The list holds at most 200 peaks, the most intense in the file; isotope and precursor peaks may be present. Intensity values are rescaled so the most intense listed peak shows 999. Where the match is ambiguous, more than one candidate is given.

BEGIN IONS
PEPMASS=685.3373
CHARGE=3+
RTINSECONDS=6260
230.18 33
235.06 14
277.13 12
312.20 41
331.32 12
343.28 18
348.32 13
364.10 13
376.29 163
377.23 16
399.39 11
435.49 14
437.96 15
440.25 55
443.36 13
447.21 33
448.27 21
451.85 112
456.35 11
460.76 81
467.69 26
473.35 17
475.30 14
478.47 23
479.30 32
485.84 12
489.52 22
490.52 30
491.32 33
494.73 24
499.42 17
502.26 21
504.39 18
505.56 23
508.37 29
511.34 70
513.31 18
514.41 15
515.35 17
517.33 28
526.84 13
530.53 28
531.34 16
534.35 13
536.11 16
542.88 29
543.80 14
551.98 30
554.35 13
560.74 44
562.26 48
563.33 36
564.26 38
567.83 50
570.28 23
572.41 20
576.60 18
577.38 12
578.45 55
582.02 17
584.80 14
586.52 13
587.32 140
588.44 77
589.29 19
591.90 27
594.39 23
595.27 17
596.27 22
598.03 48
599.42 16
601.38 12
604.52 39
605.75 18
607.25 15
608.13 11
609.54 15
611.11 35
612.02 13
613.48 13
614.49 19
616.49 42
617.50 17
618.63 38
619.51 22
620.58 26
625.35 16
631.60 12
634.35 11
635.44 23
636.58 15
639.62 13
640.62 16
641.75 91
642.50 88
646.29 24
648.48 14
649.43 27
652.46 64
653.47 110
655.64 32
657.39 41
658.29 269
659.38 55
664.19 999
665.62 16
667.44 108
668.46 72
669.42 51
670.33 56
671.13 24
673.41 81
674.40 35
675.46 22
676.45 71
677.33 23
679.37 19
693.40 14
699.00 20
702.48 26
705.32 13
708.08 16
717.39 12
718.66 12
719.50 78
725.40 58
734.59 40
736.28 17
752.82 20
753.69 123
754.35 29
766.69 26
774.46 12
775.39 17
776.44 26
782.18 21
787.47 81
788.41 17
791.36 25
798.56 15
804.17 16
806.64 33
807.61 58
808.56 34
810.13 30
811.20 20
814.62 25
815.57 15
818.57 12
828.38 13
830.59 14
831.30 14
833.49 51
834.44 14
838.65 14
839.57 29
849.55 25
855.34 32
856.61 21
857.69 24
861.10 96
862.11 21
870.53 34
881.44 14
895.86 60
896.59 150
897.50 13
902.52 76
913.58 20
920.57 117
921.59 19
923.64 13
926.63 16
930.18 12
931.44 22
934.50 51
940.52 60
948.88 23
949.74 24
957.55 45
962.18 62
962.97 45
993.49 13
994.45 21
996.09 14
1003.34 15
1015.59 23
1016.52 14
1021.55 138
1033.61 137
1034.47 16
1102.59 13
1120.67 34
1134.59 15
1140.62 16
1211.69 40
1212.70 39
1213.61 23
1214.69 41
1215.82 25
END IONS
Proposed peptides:
#1 [TMT6plex]-IFNDNSLSM[Oxidation]EAFQHR [secure]
Mods: a TMT 6/10/11-plex tag on the N-terminus and oxidation on M9
Molecular formula: C86[13C]4H137N24[15N]O28S
Monoisotopic mass: 2052.9890 Da
Explained intensity: 19%
Cleavages seen: 9 of 14
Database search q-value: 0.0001
Species: Homo sapiens
Observed mass: 2052.990 Da
Fragment ions:
ion	m/z
b6 2+	460.76
y8 2+	511.34
y4	587.32
b3	604.52
y5	658.29
y5 iso1	659.38
b4-NH3	702.48
b4	719.50
y6	787.47
y6 iso1	788.41
b5	833.49
b5 iso1	834.44
b6-H2O	902.52
b6	920.57
b6 iso1	921.59
y7	934.50
y8	1021.55
b7	1033.61
b7 iso1	1034.47
b8	1120.67

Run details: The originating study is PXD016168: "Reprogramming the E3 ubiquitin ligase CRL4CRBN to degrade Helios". The biological material was derived from Homo sapiens. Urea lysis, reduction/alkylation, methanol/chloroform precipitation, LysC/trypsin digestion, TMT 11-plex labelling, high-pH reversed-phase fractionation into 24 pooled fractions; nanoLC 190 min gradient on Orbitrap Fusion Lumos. The sample: run type: fraction series; strain: Jurkat; material: cells; health: T-cell acute lymphoblastic leukemia cell line; time: 4 hours; tmt channels: vehicle (DMSO) x3, ALV1 1 µM, ALV2 1 µM; fraction: 19. Enzyme: trypsin. Which instrument and fragmentation? Orbitrap Fusion Lumos and CID. MS2 resolution: low (0.5 m/z tolerance).